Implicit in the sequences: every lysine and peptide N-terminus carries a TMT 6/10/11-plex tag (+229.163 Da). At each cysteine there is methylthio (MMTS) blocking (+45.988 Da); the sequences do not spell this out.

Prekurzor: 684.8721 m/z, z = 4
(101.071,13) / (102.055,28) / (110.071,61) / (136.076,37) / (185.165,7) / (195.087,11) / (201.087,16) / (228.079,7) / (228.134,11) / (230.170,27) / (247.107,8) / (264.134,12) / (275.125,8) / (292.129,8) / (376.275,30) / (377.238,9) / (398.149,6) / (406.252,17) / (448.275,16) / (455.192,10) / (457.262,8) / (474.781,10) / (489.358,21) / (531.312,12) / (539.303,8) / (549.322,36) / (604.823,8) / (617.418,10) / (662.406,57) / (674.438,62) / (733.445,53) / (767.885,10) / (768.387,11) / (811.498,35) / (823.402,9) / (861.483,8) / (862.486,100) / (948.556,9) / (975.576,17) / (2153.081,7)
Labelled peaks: [(376.28, "y1"), (489.36, "y2"), (617.42, "y3"), (674.44, "y4"), (811.50, "y5"), (406.25, "y5^2"), (948.56, "y6"), (474.78, "y6^2"), (539.30, "y7^2"), (604.82, "y8^2"), (767.89, "y10^2"), (377.24, "b1"), (448.28, "b2"), (549.32, "b3"), (662.41, "b4"), (733.45, "b5"), (862.49, "b6"), (975.58, "b7"), (823.40, "y11-NH3^2"), (531.31, "b3-H2O"), (195.09, "int. HG"), (201.09, "int. AE"), (228.13, "int. VQ"), (264.13, "int. QY-CO"), (275.13, "int. HH"), (292.13, "int. QY"), (398.15, "int. MEH"), (455.19, "int. QYY"), (101.07, "imm(Q)"), (102.06, "imm(E)"), (110.07, "imm(H)"), (136.08, "imm(Y)"), (230.17, "cleaved tag"), (768.39, "y10^2 isotope")]
Call: FATLAELVQYYMEHHGQLK [near certain, 99%]
PTMs: only the fixed ones | Formula: C121[13C]8H196N28[15N]2O33S | Calculated monoisotopic mass: 2735.4511 Da | Share of listed intensity explained: 95% | Cleavages seen: 16 of 18 | From protein: Tyrosine-protein phosphatase non-receptor type (PTPN11, G1SLZ8) | Protein positions: 71-89 | Order taken from the database: V8-Q9

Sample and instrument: Species: Oryctolagus cuniculus. The sample: strain: New Zealand White; material: left ventricular myocardium; tmt channels: daunorubicin-treated and saline control, 3 animals each. enzyme=trypsin. Run on Q Exactive, fragmented with HCD.